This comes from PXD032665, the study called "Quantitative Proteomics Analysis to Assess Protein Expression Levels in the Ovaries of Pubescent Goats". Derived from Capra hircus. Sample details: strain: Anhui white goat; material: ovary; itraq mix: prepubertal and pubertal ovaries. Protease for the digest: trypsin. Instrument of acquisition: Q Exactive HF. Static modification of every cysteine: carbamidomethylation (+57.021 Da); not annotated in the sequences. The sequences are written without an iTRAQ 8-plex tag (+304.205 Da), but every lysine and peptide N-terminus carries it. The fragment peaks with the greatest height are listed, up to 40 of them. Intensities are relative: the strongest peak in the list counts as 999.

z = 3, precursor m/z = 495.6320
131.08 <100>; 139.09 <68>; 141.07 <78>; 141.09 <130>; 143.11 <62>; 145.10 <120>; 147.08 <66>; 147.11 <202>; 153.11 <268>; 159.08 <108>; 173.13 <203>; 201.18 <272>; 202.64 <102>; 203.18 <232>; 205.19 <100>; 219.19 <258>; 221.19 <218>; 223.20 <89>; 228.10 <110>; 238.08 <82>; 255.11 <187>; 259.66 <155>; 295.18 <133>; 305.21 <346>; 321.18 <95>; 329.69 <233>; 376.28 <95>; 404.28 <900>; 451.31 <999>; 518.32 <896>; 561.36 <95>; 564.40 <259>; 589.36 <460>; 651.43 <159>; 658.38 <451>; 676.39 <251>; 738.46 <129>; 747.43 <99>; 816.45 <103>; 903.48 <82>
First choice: VNASASSLK 99%
Modified residues: only the fixed ones
Backbone bonds with an ion: 8 of 8
Order not shown by the fragments: none
Assignments: 451.31 y1, 404.28 b1, 518.32 b2, 589.36 b3, 658.38 b4-18, 305.21 cleaved tag, 564.40 y2, 676.39 b4, 651.43 y3, 738.46 y4, 159.08 internal-AS, 816.45 b6-18, 131.08 internal-AS-28, 747.43 b5, 561.36 a3, 376.28 a1, 903.48 b7-18, 141.07 internal-AS-18